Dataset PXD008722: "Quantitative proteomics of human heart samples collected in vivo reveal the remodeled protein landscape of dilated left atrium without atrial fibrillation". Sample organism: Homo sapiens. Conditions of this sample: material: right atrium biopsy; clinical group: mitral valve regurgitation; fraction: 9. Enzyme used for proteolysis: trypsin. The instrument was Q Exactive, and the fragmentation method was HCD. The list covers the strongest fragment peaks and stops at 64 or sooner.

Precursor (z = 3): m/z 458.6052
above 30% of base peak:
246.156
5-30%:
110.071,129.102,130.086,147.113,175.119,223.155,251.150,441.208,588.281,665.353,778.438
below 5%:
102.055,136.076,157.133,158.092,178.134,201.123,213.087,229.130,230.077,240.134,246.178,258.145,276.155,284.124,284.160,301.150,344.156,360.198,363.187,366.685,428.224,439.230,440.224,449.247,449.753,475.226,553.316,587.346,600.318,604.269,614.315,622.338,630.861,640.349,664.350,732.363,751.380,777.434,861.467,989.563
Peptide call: ISALKSEIQKEK
Confidence: strong
PTMs: none
Theoretical neutral mass: 1372.7926 Da
Protein: Active breakpoint cluster region-related protein (ABR, Q12979)
Species: Homo sapiens
Observed mass: 1372.794 Da
Matched peaks: 129.102 y1-H2O; 147.113 y1; 130.086 y1-NH3; 630.861 y11^2; 258.145 y2-H2O; 861.467 y7; 276.155 y2; 102.055 imm. E; 201.123 b2; 587.346 y10^2; 989.563 y8